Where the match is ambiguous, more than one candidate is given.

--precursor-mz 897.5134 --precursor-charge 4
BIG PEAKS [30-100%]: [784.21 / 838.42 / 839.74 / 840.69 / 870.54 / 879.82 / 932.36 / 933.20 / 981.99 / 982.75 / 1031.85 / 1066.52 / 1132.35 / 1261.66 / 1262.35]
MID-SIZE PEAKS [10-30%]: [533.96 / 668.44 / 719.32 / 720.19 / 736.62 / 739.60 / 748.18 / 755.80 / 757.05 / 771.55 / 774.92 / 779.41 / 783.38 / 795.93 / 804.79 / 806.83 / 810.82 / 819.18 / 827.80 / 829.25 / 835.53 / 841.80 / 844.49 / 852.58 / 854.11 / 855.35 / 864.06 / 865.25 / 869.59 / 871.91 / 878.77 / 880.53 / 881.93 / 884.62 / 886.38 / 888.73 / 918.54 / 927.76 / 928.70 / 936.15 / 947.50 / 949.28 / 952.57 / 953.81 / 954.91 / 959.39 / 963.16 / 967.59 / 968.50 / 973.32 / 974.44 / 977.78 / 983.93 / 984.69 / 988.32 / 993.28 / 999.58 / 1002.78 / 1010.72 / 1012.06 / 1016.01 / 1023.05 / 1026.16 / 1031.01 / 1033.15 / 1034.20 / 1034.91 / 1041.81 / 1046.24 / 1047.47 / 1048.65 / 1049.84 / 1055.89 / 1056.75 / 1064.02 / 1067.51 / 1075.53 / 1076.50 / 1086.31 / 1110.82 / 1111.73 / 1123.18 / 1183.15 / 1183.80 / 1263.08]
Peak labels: 981.99 is y18++ | 932.36 is y17++ | 1066.52 is y10 | 1261.66 is y24++ or b24++ | 870.54 is y8 | 838.42 is b8 | 1067.51 is y10 13C | 1031.01 is y19++ | 668.44 is b6 | 533.96 is b10++ or y10++
Leading candidate: AKEIILGIDLGTTNSVVAIIENQKPVVLENPNGK (90%)
PTMs: none
Calculated mass: 3585.9982 Da
Precursor mass error: +7.3 ppm
Intensity explained: 18%
From protein: Chaperone protein DnaK (dnaK, Q4AAR4)
Protein positions: 2-35
Protein's organism: Mesomycoplasma hyopneumoniae
Neutral mass: 3586.024 Da
Residues whose order the peaks leave open: A1-L6, G7-I8, D9-S15, A18-K24, P25-V26, V27-K34

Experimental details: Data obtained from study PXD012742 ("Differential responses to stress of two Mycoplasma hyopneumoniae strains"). The study covers Mesomycoplasma hyopneumoniae J and Mesomycoplasma hyopneumoniae 7448. Experimental condition: strain: 7448; treatment: control (no stress). Digest: trypsin. Peptides were fragmented with CID and the spectra were recorded on LTQ Orbitrap Elite. Fragment m/z values are accurate only to about 0.5.